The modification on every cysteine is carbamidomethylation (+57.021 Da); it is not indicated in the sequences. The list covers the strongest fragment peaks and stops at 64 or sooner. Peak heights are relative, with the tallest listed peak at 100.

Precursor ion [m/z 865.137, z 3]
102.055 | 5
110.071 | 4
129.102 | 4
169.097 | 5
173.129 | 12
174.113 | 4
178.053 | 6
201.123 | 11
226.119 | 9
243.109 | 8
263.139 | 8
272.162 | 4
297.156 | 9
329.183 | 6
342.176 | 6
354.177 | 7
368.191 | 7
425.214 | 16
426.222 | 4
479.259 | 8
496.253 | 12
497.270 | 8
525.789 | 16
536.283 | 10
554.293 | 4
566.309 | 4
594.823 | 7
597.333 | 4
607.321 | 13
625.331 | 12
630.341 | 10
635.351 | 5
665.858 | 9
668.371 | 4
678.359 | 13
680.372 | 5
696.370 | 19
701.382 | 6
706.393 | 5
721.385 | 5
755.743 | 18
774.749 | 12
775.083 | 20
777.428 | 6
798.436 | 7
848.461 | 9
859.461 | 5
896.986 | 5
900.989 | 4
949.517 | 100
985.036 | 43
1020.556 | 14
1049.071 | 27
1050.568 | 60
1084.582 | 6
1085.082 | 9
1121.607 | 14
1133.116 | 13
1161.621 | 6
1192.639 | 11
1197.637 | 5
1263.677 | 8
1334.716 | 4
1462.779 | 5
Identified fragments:
- y2, 243.109
- y3, 342.176
- y10, 1050.568
- y10++, 525.789
- y11, 1121.607
- y12, 1192.639
- y13, 1263.677
- y14, 1334.716
- y16, 1462.779
- y20++, 900.989
- y21++, 949.517
- y22++, 985.036
- y23++, 1020.556
- y24++, 1049.071
- y25++, 1084.582
- y26++, 1133.116
- y27++, 1161.621
- y27+++, 774.749
- b2, 201.123
- b3, 272.162
- b4, 329.183
- b6, 497.270
- b7, 554.293
- b8, 625.331
- b9, 696.370
- b6-H2O, 479.259
- b7-H2O, 536.283
- b8-H2O, 607.321
- b9-H2O, 678.359
- a2, 173.129
- a8, 597.333
- a9, 668.371
- precursor-NH3+++, 859.461
- internal PA, 169.097
- internal AGP, 226.119
- internal AGPA, 297.156
- internal PAGAA, 368.191
- immonium H, 110.071
- y27+++ isotope, 775.083
- y25++ isotope, 1085.082
Suggested sequence: SLAGPAGAAPAPGLGAAAAAPGALVRDVHS
Estimated probability: 99%
Modifications: none | Elemental formula: C113H185N35O35 | Matched intensity: 76% | Backbone bonds with an ion: 17 of 29 | Protein match: Beta-1,3-N-acetylglucosaminyltransferase lunatic fringe (LFNG, Q8NES3) | Neutral mass: 2592.389 Da | Peptide ends: one end was not made by the enzyme | Order taken from the database: S1-L2, A11-L14, G15-A16, P21-D27, H29-S30

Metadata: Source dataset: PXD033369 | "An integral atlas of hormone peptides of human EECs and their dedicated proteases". Material from Homo sapiens was analysed. Proteins were digested with trypsin. The spectra were recorded on Orbitrap Exploris 480.